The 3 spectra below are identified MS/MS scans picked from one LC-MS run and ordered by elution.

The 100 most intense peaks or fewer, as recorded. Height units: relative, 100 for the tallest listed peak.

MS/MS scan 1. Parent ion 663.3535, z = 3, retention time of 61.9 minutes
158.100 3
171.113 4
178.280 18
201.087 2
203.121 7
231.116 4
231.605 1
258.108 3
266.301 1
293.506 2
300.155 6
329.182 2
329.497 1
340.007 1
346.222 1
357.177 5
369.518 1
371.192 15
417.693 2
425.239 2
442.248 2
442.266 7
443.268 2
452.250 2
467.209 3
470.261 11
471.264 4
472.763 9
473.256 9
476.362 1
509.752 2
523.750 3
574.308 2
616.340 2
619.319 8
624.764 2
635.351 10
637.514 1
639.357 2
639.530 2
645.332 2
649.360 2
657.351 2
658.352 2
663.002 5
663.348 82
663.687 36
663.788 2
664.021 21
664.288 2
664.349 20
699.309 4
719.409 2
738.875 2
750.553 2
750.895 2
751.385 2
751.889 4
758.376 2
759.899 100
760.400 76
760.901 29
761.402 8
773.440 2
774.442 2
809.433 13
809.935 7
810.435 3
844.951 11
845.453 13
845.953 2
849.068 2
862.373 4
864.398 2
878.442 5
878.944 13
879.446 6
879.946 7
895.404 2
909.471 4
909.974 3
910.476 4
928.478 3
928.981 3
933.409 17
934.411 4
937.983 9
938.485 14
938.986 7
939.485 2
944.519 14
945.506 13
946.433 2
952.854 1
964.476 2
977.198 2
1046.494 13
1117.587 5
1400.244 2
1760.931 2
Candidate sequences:
1) LGEAVPGDRLDLTFEVTR - good
Modifications: none
Intensity explained: 65%
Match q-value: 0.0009
Measured neutral mass: 1987.039 Da
Identified fragments:
759.899,y13^2+
663.348,precursor^3+
760.400,y13^2+ M+1
663.687,precursor^3+ M+1
760.901,y13^2+ M+2
664.021,precursor^3+ M+2
371.192,b4
938.485,y17^2+ M+1
845.453,y15^2+ M+1
809.433,y14^2+
470.261,b5
844.951,y15^2+
937.983,y17^2+
761.402,y13^2+ M+3
809.935,y14^2+ M+1
938.986,y17^2+ M+2
442.266,a5
300.155,b3
357.177,internal-GEAV
878.442,b9-NH3
909.471,y16^2+
171.113,b2
471.264,b5 M+1
910.476,y16^2+ M+2
909.974,y16^2+ M+1
258.108,internal-GEA
810.435,y14^2+ M+2
939.485,y17^2+ M+3
452.250,b5-H2O
751.385,y13-NH3^2+
845.953,y15^2+ M+2
616.340,y10-H2O^2+
443.268,a5 M+1
657.351,precursor-H2O^3+
Probably co-isolated: VHEGEFYALPQSPQLFK, 3+, precursor 664.00. Ions: b6 699.309, y6 719.409, b7 862.373, b8 933.409, y8 944.519, b9 1046.494

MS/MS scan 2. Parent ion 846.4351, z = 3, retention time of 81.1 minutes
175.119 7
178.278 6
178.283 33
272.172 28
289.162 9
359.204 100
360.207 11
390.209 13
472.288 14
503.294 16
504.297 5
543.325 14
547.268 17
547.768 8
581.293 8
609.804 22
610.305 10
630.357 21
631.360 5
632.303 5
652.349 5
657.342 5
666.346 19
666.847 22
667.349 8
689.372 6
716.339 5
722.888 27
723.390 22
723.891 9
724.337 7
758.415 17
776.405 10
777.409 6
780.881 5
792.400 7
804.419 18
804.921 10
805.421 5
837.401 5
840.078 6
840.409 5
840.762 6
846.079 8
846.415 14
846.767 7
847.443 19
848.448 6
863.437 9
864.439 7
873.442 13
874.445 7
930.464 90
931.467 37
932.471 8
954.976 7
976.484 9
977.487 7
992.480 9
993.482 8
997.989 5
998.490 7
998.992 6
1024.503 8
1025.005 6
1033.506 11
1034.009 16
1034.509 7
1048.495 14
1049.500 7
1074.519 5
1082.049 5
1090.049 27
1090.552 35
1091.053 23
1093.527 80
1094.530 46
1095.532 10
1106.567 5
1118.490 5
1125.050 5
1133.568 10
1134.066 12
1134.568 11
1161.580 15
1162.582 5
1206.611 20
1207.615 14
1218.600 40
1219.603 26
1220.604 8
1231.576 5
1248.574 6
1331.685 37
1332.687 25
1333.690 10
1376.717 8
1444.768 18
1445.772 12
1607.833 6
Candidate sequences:
1) KGDPYATDSLLGLLYGDQSAISPR - firm
Modifications: none
Intensity explained: 80%
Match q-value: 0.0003
Measured neutral mass: 2536.283 Da
Identified fragments:
359.204,y3
930.464,y9
1093.527,y10
1094.530,y10 M+1
1218.600,b12
931.467,y9 M+1
1331.685,b13
1090.552,b21^2+ M+1
272.172,y2
722.888,b14^2+
1090.049,b21^2+
1219.603,b12 M+1
1332.687,b13 M+1
1091.053,b21^2+ M+2
723.390,b14^2+ M+1
609.804,b12^2+
666.847,b13^2+ M+1
630.357,y6
1206.611,y11
666.346,b13^2+
804.419,b15^2+
1444.768,b14
547.268,y10^2+
758.415,y7
1034.009,b20^2+ M+1
1161.580,b11
543.325,y5
1048.495,b10
1207.615,y11 M+1
472.288,y4
873.442,y8
1445.772,b14 M+1
1134.066,b22^2+ M+1
1033.506,b20^2+
1134.568,b22^2+ M+2
360.207,y3 M+1
610.305,b12^2+ M+1
1133.568,b22^2+
804.921,b15^2+ M+1
1333.690,b13 M+2
1095.532,y10 M+2
723.891,b14^2+ M+2
547.768,y10^2+ M+1
1024.503,b20-H2O^2+
581.293,b11^2+
932.471,y9 M+2
1376.717,y13
1220.604,b12 M+2
667.349,b13^2+ M+2
175.119,y1
874.445,y8 M+1
1049.500,b10 M+1
1034.509,b20^2+ M+2
998.490,b19^2+ M+1
1025.005,b20-H2O^2+ M+1
998.992,b19^2+ M+2
840.762,precursor-NH3^3+
1607.833,b15
632.303,b6
997.989,b19^2+
631.360,y6 M+1
1162.582,b11 M+1
657.342,b13-H2O^2+
805.421,b15^2+ M+2

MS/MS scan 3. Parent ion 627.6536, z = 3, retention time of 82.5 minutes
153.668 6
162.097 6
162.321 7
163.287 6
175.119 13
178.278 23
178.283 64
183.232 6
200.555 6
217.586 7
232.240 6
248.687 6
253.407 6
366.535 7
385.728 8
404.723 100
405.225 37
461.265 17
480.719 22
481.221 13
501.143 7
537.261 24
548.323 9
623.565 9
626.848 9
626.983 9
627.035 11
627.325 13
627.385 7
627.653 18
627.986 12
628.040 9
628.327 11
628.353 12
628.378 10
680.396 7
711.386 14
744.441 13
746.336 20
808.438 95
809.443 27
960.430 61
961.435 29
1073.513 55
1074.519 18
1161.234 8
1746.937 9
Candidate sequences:
1) KDPFEEVDLPYM[Oxidation]LLR - good
Modifications: oxidation on M12
Intensity explained: 67%
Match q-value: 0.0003
Measured neutral mass: 1879.939 Da
Identified fragments:
404.723,y6^2+
808.438,y6
960.430,b8
1073.513,b9
405.225,y6^2+ M+1
961.435,b8 M+1
809.443,y6 M+1
537.261,b9^2+
480.719,b8^2+
746.336,b6
1074.519,b9 M+1
627.653,precursor^3+
461.265,y7^2+
711.386,y5
481.221,b8^2+ M+1
744.441,y6-CH4SO
175.119,y1
627.986,precursor^3+ M+1
548.323,y4

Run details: In terms of species, the sample is from Bacillus subtilis subsp. subtilis str. 168. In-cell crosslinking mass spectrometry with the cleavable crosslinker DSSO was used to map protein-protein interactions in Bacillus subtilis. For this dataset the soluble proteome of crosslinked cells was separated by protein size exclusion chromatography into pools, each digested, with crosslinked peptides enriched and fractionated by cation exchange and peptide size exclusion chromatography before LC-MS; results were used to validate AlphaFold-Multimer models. Sample details: strain: 168; material: cells, soluble proteome; treatment: in-cell crosslinking with DSSO; extract: crosslinked peptides enriched by cation exchange and size exclusion chromatography. Enzyme used for proteolysis: trypsin. Note that the instrument was Orbitrap Fusion Lumos.